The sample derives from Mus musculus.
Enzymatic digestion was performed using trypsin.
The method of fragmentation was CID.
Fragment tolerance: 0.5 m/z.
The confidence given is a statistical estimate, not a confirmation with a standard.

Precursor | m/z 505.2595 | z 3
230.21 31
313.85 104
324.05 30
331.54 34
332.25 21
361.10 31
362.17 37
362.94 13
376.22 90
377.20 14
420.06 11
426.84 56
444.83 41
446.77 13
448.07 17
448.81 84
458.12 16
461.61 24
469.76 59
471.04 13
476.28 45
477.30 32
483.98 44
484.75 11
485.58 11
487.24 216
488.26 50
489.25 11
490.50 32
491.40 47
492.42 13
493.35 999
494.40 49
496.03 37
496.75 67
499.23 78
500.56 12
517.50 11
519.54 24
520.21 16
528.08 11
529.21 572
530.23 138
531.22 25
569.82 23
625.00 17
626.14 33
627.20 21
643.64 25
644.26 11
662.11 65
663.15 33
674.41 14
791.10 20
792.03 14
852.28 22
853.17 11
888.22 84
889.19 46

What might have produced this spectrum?
[TMT6plex]-DLAPPEWDWR
Match probability: 99%
Alternative assignments: none in contention

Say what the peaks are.
313.85	b4++
331.54	y4++
361.10	y2+
362.17	b5++
493.35	y7++
529.21	b3+
530.23	b3+ isotope
626.14	b4+
662.11	y4+
663.15	y4+ isotope
852.28	b6+
853.17	b6+ isotope
888.22	y6+
889.19	y6+ isotope

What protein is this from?
Cathepsin F (Ctsf, Q9R013), residues 247 to 256.

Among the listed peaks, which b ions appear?
b3, b4, b5 and b6.